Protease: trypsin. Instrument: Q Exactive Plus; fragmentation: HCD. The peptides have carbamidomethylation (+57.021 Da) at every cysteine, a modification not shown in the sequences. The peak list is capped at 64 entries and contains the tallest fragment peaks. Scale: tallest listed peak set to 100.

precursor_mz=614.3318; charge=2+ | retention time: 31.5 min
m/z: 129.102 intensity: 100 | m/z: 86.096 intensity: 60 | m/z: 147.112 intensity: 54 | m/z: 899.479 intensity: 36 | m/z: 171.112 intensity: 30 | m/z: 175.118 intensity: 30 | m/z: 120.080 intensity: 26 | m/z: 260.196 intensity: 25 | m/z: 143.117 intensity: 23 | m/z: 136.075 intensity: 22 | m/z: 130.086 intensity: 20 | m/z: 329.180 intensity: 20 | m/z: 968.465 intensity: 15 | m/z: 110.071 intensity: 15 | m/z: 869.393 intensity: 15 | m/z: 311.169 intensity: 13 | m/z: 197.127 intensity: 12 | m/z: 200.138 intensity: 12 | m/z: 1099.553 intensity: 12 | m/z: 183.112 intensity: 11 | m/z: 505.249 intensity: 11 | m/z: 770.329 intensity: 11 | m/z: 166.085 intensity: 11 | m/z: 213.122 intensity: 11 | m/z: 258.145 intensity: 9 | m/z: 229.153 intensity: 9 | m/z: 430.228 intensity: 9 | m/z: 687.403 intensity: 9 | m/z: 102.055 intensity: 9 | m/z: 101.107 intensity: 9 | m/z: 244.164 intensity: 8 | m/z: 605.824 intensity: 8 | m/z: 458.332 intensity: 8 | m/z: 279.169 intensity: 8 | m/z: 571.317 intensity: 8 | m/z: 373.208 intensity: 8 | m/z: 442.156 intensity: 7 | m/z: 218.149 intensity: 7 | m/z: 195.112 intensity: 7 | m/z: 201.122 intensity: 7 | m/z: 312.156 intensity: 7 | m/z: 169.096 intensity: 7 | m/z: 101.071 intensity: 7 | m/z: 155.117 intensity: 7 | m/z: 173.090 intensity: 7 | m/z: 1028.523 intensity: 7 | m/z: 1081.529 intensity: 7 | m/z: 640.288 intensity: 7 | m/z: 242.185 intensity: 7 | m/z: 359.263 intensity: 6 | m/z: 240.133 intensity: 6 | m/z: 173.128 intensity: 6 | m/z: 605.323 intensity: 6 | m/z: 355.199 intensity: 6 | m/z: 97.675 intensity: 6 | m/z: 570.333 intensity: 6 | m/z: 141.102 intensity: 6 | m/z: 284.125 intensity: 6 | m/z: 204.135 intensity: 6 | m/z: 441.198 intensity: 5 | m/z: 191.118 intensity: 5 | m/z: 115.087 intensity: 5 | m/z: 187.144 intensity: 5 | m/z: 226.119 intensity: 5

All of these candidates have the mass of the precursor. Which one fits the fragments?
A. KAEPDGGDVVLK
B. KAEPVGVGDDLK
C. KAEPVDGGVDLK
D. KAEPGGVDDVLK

The answer is A. Compare the matched b and y ions: 13 for A, 8 for B, 8 for C and 11 for D.

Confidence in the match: 99%
Annotation:
129.102: y1-H2O
86.096: Imm-L/I
147.112: y1
899.479: y9
260.196: y2
130.086: y1-NH3
329.180: b3
968.465: b10
869.393: b9
311.169: b3-H2O
200.138: b2
1099.553: y11
183.112: b2-NH3
770.329: b8
687.403: y7
102.055: Imm-E
101.107: a1
605.824: precursor-NH3(2+)
458.332: y4
442.156: PDGGD internal
312.156: b3-NH3
1028.523: y10
242.185: y2-H2O
359.263: y3
605.323: precursor-H2O(2+)